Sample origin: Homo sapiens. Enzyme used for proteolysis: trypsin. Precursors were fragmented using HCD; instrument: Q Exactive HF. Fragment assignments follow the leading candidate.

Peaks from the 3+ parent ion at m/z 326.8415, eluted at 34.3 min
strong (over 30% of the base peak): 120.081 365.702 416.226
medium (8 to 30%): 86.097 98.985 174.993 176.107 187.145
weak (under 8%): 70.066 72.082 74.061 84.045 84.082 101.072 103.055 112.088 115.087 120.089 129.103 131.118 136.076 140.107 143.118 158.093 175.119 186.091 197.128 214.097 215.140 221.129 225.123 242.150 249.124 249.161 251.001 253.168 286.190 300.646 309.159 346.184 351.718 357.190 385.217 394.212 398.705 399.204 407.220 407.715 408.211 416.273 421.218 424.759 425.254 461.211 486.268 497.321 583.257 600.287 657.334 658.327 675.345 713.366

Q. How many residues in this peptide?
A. Residues: 8.

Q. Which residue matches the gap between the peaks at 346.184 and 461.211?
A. Between the peaks lies a gap of 115.027, matching aspartate (D), for which the residue mass is 115.027.

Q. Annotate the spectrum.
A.
74.061,Imm-T
86.097,Imm-L/I
112.088,Imm-R-NH3
120.081,Imm-F
158.093,y1-NH3
175.119,y1
187.145,internal TL-CO
197.128,internal TL-H2O
215.140,internal TL
221.129,a2
249.124,b2
300.646,y5-NH3^2
309.159,y5^2
346.184,y3
357.190,y6-NH3^2
365.702,y6^2
385.217,internal LRD
407.220,y7-H2O^2
407.715,y7-NH3^2
416.226,y7^2
461.211,y4
486.268,internal TLRD
600.287,y5-NH3
713.366,y6-NH3

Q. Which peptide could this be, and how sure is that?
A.
* FTLRDGNR | firm, 99%